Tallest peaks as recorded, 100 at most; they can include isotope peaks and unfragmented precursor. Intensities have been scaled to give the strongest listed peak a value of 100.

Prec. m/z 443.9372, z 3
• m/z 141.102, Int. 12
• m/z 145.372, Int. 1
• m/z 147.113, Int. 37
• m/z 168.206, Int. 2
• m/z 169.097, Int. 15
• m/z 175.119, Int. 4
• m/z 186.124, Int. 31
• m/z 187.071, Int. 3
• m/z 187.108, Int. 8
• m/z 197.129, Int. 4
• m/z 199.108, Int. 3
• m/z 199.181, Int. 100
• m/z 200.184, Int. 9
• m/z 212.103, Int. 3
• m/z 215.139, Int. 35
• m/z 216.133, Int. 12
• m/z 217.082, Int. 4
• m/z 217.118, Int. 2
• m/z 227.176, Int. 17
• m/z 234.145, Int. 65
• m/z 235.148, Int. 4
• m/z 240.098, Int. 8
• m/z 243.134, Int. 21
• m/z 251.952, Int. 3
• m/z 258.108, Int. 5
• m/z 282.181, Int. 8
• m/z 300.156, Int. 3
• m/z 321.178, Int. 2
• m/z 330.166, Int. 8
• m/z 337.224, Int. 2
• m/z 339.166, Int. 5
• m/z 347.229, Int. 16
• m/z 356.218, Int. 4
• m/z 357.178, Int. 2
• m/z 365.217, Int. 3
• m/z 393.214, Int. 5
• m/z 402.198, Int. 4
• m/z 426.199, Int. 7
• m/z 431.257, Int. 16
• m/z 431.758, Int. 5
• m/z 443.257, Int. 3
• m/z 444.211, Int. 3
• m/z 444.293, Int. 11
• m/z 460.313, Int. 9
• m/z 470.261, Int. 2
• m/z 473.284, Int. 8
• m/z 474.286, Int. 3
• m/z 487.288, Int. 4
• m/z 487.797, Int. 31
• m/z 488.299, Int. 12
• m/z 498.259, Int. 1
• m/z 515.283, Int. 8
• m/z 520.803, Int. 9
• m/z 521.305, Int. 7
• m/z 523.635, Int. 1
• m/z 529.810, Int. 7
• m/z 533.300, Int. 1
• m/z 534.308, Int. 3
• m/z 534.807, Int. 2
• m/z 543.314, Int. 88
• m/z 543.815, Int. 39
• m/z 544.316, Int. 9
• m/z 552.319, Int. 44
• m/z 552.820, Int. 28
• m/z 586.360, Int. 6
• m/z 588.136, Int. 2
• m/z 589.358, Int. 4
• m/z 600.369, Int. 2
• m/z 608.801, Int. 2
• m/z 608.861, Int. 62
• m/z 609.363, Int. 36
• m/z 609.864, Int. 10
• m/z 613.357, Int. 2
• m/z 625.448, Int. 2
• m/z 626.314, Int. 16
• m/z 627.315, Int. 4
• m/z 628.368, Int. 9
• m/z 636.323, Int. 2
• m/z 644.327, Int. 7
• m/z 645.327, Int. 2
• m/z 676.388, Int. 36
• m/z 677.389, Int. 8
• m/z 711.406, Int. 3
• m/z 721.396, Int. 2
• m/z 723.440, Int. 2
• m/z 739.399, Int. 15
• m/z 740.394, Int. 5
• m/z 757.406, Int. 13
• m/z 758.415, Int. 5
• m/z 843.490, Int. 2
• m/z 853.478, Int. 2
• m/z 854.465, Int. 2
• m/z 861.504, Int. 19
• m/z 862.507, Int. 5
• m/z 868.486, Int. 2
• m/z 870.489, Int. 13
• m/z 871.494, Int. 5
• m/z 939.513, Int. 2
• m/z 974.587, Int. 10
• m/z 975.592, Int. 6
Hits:
1. IIELK(+57.02)SEILSK: fairly confident
Chemical formula: C60H108N14O19; Explained intensity: 73%; Bonds covered: 10 of 10; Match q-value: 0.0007; Source protein: DNA repair protein RAD50 (RAD50, Q92878); Protein positions: 442-452; Taxon: Homo sapiens
What each peak is: a(2) 199.181; y(9)-H2O²⁺ 543.314; y(2) 234.145; y(10)²⁺ 608.861; y(9)²⁺ 552.319; y(9)-H2O²⁺ iso1 543.815; y(1) 147.113; y(6) 676.388; y(10)²⁺ iso1 609.363; internal-IE-CO 215.139; y(8)²⁺ 487.797; y(9)²⁺ iso1 552.820; internal-IE 243.134; y(7) 861.504; b(2) 227.176; y(3) 347.229; y(7)²⁺ 431.257; b(7) 870.489; y(8)²⁺ iso1 488.299; y(2)-H2O 216.133; y(8) 974.587; y(10)²⁺ iso2 609.864; y(4) 460.313; y(9)-H2O²⁺ iso2 544.316; a(2) iso1 200.184; internal-SEI 330.166; y(6) iso1 677.389; internal-ELK(+57.02)S 515.283; y(8) iso1 975.592; y(7)²⁺ iso1 431.758; y(7) iso1 862.507; b(7) iso1 871.494; internal-SE 217.082; y(5) 589.358; y(2) iso1 235.148; internal-K(+57.02)SE 402.198; b(3) 356.218; y(2)-NH3 217.118; y(7)-H2O 843.490; b(6)-H2O 723.440

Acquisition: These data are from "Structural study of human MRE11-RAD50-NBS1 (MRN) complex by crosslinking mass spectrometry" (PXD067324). Species sampled: Homo sapiens. Sample conditions: material: purified recombinant MRN complex with ATM and DNA; strain: Expi293F (expression host); treatment: BS3 crosslinking with 80 bp dsDNA, ATP and ATM; extract: in-gel trypsin digest. Peptides were produced with trypsin as the protease. Source instrument: Orbitrap Exploris 480. Where isotope peaks gave a fragment's charge, it was converted to its singly charged m/z.